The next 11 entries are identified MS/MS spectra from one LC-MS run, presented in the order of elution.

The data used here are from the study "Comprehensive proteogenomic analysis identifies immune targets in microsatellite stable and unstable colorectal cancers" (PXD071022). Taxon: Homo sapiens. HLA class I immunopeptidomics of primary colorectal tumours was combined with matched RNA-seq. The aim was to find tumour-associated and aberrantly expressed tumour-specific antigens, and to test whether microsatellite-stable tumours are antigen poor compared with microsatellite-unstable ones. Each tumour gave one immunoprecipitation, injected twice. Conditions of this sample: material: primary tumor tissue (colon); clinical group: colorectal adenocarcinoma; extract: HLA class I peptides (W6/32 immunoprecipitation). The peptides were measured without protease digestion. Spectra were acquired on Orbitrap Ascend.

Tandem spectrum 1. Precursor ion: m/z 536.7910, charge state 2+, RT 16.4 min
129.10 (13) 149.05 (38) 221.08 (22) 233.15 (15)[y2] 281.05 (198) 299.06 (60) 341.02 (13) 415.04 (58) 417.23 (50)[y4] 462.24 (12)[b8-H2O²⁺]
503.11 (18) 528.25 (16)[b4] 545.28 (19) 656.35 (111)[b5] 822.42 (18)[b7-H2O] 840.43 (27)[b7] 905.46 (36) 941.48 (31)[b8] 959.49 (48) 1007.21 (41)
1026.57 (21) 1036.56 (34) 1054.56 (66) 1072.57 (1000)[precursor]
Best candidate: RNQEKPSTL
Certainty: probable, 90%
Explained intensity: 65%
Neutral mass: 1071.567 Da

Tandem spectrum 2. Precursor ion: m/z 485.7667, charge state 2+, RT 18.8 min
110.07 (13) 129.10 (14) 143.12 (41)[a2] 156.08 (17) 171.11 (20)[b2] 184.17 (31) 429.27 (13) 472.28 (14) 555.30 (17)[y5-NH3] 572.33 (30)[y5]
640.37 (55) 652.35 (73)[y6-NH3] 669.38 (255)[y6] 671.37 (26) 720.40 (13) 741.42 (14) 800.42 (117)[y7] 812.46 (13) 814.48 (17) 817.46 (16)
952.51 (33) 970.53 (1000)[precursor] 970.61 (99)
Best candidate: AVMPPGRSR
Certainty: probable, 90%
Explained intensity: 80%
Neutral mass: 969.519 Da

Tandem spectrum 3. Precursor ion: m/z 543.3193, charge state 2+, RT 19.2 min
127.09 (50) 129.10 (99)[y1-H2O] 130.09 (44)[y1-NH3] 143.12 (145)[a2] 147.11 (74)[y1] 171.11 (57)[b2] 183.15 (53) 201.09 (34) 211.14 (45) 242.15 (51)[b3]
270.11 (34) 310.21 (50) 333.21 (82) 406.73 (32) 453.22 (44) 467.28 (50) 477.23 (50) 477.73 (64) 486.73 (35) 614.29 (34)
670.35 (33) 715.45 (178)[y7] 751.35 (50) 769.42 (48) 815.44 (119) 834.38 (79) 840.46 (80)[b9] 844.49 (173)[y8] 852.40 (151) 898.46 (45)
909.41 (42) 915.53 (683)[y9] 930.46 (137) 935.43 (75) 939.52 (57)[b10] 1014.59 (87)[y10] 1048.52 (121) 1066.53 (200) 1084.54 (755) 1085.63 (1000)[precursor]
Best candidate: AVAEGAKNVVK
Certainty: secure, 99%
Explained intensity: 52%
Neutral mass: 1084.624 Da
Likely also present: GPDSTRHTTL/2 at m/z 542.77, with 270.11 is b3; 614.29 is b6; 751.35 is b7; 815.44 is y7; 852.40 is b8; 930.46 is y8

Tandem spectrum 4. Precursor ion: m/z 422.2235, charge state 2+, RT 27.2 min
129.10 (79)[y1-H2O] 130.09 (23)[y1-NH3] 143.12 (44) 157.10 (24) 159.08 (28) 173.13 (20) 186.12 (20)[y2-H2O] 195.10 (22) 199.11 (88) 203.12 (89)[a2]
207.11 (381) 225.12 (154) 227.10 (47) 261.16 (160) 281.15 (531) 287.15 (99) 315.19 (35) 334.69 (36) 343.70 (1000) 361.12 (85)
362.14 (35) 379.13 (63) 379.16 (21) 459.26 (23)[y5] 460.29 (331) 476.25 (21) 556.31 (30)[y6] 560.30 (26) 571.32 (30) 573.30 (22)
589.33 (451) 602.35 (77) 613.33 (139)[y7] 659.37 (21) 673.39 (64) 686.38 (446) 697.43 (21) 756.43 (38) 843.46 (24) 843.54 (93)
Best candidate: MVGPPGTGK
Certainty: probable, 90%
Explained intensity: 8%
Neutral mass: 842.432 Da

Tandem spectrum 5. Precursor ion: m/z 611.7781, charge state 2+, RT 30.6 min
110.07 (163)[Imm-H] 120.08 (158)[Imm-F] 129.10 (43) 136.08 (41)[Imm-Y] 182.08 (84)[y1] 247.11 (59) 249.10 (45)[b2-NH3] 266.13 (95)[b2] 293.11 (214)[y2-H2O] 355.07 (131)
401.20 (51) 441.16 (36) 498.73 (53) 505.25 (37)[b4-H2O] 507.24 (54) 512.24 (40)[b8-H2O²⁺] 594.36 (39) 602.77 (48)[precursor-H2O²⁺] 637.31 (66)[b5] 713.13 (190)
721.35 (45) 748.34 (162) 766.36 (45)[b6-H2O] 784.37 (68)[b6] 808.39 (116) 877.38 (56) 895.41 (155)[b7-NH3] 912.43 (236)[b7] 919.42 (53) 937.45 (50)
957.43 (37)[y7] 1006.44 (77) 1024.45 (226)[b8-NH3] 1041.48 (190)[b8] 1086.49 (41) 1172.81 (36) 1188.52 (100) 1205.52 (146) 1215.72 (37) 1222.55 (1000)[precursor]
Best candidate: HQKENFQEY
Certainty: secure, 99%
Explained intensity: 65%
Neutral mass: 1221.542 Da

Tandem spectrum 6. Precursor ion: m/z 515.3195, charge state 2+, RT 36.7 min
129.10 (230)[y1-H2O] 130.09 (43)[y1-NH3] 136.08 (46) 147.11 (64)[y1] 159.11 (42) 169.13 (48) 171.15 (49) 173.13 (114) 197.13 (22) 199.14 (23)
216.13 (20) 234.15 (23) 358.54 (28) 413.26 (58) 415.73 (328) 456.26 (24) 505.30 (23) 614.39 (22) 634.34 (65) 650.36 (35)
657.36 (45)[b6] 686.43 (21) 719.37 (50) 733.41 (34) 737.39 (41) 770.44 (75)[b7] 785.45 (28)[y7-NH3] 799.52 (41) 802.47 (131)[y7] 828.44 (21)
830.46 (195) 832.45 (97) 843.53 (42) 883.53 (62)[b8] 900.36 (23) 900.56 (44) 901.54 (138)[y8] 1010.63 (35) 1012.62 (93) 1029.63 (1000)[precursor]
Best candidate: KVQDSVLIK
Certainty: secure, 99%
Explained intensity: 52%
Neutral mass: 1028.624 Da
Likely also present: TVPVEAVTSK/2 at m/z 515.79, with 234.15 is y2; 505.30 is y5; 634.34 is y6; 733.41 is y7; 830.46 is y8

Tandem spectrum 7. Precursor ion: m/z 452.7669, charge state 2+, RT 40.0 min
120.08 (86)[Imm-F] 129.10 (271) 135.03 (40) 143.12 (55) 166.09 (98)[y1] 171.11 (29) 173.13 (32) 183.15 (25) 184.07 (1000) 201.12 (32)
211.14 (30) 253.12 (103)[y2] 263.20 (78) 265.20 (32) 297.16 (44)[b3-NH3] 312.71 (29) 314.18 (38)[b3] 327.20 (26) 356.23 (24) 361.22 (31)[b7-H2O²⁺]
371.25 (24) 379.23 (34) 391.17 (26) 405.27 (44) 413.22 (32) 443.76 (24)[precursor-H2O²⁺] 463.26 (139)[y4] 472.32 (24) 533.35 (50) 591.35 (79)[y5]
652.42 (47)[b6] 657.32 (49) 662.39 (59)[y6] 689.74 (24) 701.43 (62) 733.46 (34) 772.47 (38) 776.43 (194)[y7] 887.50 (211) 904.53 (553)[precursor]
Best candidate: KNAKPLSF
Certainty: secure, 99%
Explained intensity: 39%
Neutral mass: 903.519 Da

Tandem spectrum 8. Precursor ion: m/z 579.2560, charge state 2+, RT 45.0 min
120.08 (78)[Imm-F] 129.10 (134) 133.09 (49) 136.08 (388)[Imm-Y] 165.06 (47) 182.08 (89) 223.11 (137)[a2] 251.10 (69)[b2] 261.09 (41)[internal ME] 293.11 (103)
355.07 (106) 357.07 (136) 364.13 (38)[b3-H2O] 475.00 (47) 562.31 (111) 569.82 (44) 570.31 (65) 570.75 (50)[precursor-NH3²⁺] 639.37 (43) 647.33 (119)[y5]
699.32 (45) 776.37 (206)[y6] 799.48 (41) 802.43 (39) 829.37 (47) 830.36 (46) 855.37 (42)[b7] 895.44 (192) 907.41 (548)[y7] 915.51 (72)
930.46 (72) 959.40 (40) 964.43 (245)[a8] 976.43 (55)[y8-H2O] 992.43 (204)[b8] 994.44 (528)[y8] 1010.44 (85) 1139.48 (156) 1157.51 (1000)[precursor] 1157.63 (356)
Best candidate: YSMESRTHF
Certainty: secure, 99%
Explained intensity: 63%
Neutral mass: 1156.497 Da

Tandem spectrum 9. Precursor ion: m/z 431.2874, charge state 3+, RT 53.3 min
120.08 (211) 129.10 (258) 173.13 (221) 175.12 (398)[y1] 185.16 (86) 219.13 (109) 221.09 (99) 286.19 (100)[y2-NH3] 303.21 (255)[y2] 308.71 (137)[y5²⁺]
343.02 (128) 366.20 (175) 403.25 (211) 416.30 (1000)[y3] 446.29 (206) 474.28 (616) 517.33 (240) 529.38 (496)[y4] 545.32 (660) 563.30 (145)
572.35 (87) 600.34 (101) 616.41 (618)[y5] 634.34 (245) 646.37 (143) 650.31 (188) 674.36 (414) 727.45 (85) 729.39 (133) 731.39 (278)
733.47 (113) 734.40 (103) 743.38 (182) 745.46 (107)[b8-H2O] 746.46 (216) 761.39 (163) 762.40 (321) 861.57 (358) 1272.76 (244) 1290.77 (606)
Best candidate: PVPVLLGSLLKR
Certainty: probable, 90%
Explained intensity: 30%
Neutral mass: 1290.840 Da

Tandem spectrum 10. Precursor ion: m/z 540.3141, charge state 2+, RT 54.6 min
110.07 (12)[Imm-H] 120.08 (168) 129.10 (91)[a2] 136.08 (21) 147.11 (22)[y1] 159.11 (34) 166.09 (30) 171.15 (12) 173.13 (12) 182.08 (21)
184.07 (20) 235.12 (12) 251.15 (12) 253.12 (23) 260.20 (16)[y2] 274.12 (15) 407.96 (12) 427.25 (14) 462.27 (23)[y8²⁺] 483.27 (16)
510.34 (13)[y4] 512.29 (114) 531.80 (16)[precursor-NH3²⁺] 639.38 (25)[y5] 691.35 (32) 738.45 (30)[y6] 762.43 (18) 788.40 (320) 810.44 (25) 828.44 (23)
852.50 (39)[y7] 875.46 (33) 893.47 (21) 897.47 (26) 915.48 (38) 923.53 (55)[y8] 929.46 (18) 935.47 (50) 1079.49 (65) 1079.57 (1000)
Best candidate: GVANVEHILK
Certainty: probable, 90%
Explained intensity: 13%
Neutral mass: 1078.614 Da

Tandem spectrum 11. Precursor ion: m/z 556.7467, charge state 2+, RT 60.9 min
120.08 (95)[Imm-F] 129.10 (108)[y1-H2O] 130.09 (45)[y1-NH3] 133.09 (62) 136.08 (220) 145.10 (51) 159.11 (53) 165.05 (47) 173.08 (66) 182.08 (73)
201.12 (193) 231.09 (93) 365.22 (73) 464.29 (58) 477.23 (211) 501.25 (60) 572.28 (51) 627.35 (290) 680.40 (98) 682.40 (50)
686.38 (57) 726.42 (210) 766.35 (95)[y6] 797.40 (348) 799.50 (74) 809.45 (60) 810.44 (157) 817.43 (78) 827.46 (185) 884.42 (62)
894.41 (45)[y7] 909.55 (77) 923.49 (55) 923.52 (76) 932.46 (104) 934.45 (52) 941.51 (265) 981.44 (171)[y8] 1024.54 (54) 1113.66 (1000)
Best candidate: MSQDFGWNK
Certainty: probable, 90%
Other possibilities: MSQRPPSM(+15.99)Y [outside chance, 5%]
Explained intensity: 11%
Neutral mass: 1111.479 Da
Likely also present: ATNTVYVFAK/2 at m/z 557.30, with 365.22 is y3; 464.29 is y4; 627.35 is y5; 726.42 is y6; 827.46 is y7; 941.51 is y8